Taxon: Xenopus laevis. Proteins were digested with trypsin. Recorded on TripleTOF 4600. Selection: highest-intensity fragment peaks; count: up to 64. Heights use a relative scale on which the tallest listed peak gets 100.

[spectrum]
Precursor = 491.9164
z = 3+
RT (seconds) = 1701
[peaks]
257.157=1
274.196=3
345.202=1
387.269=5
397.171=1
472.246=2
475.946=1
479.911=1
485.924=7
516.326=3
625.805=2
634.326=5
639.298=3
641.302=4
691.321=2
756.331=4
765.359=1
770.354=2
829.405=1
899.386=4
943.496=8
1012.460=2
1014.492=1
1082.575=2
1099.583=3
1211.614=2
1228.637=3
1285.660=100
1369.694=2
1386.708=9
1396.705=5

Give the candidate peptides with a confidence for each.
* STGERPSNEEIVR	99%

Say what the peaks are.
[(257.157, "y2-NH3"), (387.269, "y3"), (472.246, "y8++"), (485.924, "p-H2O+++"), (516.326, "y4"), (634.326, "y11-H2O++"), (641.302, "b12-H2O++"), (829.405, "y7-NH3"), (943.496, "y8"), (1082.575, "y9-NH3"), (1099.583, "y9"), (1211.614, "y10-NH3"), (1228.637, "y10"), (1285.660, "y11"), (1369.694, "y12-NH3"), (1386.708, "y12")]

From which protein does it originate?
Mitochondrial proton/calcium exchanger protein (letm1.S, A0A8J0TZQ4), residues 297 to 309 (not unique: other genes encoding it, 1).